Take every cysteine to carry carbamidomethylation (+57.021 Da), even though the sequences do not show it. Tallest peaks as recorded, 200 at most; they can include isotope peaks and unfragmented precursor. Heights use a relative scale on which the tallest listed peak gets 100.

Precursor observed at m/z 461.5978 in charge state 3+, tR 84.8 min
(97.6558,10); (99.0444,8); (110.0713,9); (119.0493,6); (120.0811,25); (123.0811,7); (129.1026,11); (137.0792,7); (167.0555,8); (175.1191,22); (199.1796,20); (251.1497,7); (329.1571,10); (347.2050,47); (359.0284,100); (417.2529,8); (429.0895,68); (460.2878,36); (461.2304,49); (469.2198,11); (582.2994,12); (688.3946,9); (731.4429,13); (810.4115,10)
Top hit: IHW(+31.99)LLDLITAR 0.90
Modifications: dioxidation on W3 | Monoisotopic mass: 1381.7718 Da | Explained intensity: 25% | Backbone bonds with an ion: 7 of 10 | Precursor neutral mass: 1381.772 Da | Stretches of unproven order: I1-H2, T9-A10
Labelled peaks:
175.1191: y1 +R
347.2050: y3 +TA
688.3946: y6 +DLI
251.1497: b2 +IH
469.2198: b3 +W(+31.99)
582.2994: b4 +L
810.4115: b6 +LD
110.0713: imm(H)

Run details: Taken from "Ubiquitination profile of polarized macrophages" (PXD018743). organism=Mus musculus. Protease: trypsin. Data were collected with HCD fragmentation on Q Exactive.